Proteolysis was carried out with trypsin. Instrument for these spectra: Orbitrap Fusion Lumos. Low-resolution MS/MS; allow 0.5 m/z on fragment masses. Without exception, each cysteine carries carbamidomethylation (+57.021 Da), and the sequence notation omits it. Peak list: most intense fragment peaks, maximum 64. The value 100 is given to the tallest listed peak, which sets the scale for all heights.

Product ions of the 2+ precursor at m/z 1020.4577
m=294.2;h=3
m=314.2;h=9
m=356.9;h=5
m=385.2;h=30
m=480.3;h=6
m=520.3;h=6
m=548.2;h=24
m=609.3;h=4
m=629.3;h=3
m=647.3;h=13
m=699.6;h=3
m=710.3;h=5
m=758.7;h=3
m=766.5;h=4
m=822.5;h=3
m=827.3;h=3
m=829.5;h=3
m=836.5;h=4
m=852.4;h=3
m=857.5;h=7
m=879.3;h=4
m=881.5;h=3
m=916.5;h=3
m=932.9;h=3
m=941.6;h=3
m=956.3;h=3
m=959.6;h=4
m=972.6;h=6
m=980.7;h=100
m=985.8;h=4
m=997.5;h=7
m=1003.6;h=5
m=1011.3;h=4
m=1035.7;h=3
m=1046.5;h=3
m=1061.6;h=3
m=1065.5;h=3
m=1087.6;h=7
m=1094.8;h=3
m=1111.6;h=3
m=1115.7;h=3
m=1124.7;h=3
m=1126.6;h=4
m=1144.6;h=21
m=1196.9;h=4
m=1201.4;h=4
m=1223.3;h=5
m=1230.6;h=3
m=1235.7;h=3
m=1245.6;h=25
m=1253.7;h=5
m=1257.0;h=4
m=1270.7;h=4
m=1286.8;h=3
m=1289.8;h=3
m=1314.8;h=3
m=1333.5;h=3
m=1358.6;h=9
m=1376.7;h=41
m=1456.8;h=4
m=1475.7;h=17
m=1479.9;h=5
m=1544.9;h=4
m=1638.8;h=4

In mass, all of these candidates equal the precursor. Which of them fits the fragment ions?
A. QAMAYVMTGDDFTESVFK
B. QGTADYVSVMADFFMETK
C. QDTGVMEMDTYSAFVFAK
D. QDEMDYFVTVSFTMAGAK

A - QAMAYVMTGDDFTESVFK. b and y ions matched: 13 for A, 3 for B, 4 for C and 2 for D.

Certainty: 0.99
Fragment ions: 294.2 is y2; 314.2 is b3-NH3; 385.2 is b4-NH3; 480.3 is y4; 548.2 is b5-NH3; 609.3 is y5; 647.3 is b6-NH3; 710.3 is y6; 857.5 is y7; 972.6 is y8; 1087.6 is y9; 1126.6 is y10-H2O; 1144.6 is y10; 1245.6 is y11; 1358.6 is y12-H2O; 1376.7 is y12; 1475.7 is y13; 1638.8 is y14